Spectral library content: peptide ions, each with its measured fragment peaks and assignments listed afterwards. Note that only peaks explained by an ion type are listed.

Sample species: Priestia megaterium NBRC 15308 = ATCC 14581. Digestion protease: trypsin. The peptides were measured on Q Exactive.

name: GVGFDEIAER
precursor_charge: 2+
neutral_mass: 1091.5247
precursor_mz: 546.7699
mass: [84.045, 86.097, 112.087, 120.081, 129.102, 157.097, 175.119, 177.102, 205.097, 214.119, 245.077, 287.135, 304.162, 320.123, 375.198, 488.283, 617.323, 732.352, 936.440]
i: [0.019, 0.137, 0.018, 0.333, 1.000, 0.236, 0.151, 0.199, 0.042, 0.079, 0.030, 0.012, 0.022, 0.020, 0.101, 0.077, 0.069, 0.101, 0.033]
assignment: ["E-18 immonium", "L/I immonium", "R-17 immonium", "F immonium", "a2", "b2", "y1", "internal-GF-28", "internal-GF", "b3", "internal-DE", "y2-17", "y2", "internal-GFD", "y3", "y4", "y5", "y6", "y8"]
Estimated confidence: 99%

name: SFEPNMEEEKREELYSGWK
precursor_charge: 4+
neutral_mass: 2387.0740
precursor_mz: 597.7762
mass: [184.108, 207.113, 212.103, 218.096, 235.107, 246.092, 261.090, 277.119, 331.139, 333.191, 343.146, 390.215, 459.232, 477.244, 640.309, 675.656, 712.864, 753.394, 964.459, 1011.474, 1167.594, 1295.675, 1535.746, 1553.759, 1664.800, 1682.800, 1813.846, 1910.862]
i: [0.032, 1.000, 0.108, 0.015, 0.132, 0.011, 0.014, 0.020, 0.016, 0.047, 0.012, 0.044, 0.016, 0.089, 0.051, 0.015, 0.014, 0.025, 0.046, 0.022, 0.011, 0.124, 0.048, 0.067, 0.049, 0.135, 0.123, 0.046]
assignment: ["internal-PN-28", "a2", "internal-PN", "internal-NM-28", "b2", "internal-NM", "internal-ME", "internal-FE", "internal-SGW", "y2", "internal-PNM", "y3", "y4-18", "y4", "y5", "y16^3", "y11^2", "y6", "y15^2", "y8", "y9", "y10", "y12-18", "y12", "y13-18", "y13", "y14", "y15-17"]
Estimated confidence: 99%